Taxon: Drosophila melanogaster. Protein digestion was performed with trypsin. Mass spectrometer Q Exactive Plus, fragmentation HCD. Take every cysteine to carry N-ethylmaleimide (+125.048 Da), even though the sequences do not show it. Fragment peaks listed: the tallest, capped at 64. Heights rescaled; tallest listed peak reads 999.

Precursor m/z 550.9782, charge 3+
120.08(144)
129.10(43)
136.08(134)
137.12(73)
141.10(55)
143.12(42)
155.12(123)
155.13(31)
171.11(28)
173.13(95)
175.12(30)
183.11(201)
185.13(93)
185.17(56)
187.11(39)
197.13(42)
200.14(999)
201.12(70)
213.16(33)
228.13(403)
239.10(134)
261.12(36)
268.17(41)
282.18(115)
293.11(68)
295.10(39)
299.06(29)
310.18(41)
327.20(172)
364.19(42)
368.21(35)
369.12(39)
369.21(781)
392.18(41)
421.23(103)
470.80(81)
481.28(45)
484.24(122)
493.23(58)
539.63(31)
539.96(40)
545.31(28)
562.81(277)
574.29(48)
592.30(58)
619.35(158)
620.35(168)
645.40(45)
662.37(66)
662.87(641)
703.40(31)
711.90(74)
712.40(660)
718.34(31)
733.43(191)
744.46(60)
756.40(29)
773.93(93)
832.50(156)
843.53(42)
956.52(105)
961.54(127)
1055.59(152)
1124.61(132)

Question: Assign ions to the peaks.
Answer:
mz,ion
185.13,y1
369.21,y3
484.24,y4
620.35,y5
733.43,y6
832.50,y7
961.54,y8
481.28,y8++
1124.61,y9
562.81,y9++
619.35,y10++
662.87,y11++
712.40,y12++
228.13,b2
327.20,b3
703.40,y12-H2O++
310.18,b3-NH3
200.14,a2
173.13,internal SI-CO
183.11,internal SI-H2O
185.17,internal LV-CO
187.11,internal VS
201.12,internal SI
213.16,internal LV
293.11,internal YE
364.19,internal SIY
392.18,internal YEV
493.23,internal SIYE
136.08,imm. Y

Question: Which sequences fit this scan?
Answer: NLVSIYEVLK[Label:13C(6)15N(2)]DPSR[Label:13C(6)15N(4)] [99%]

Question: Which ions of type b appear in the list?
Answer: b2 and b3.

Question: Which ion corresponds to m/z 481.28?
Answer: m/z 481.28, ion y8++, the last 8 residues (EVLKDPSR), charge 2+.